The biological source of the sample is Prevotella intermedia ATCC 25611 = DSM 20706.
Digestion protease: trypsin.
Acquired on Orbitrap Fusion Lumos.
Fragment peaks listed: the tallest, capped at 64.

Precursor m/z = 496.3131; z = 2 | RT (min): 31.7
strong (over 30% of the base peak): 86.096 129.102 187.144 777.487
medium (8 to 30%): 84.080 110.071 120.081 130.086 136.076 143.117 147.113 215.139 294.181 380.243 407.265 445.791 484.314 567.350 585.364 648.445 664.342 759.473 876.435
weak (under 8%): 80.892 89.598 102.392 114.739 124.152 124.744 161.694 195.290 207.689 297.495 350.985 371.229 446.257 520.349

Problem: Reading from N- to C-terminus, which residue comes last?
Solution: Lysine, i.e. K.

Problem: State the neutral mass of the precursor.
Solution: Mass (neutral) 990.612 Da, computed as (m/z − 1.00728) × 2.

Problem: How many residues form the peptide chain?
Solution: A total of 8 residues.

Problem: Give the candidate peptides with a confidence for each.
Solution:
1. TLEKIIFK | 0.99

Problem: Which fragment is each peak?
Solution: Imm-K-NH3 (84.080) | Imm-L/I (86.096) | Imm-F (120.081) | y1-H2O (129.102) | y1-NH3 (130.086) | y1 (147.113) | a2 (187.144) | b2 (215.139) | y2 (294.181) | int. LEK (371.229) | y6-H2O++ (380.243) | y3 (407.265) | y7++ (445.791) | int. LEKI (484.314) | y4 (520.349) | b5-H2O (567.350) | b5 (585.364) | y5 (648.445) | y6-H2O (759.473) | y6 (777.487)

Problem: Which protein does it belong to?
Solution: Uncharacterized protein (CUB97_08005, A0A2D3M5J7), residues 167 to 174.

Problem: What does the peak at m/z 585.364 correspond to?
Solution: Ion b5 is the peak at m/z 585.364: the first 5 residues (TLEKI), charge 1+.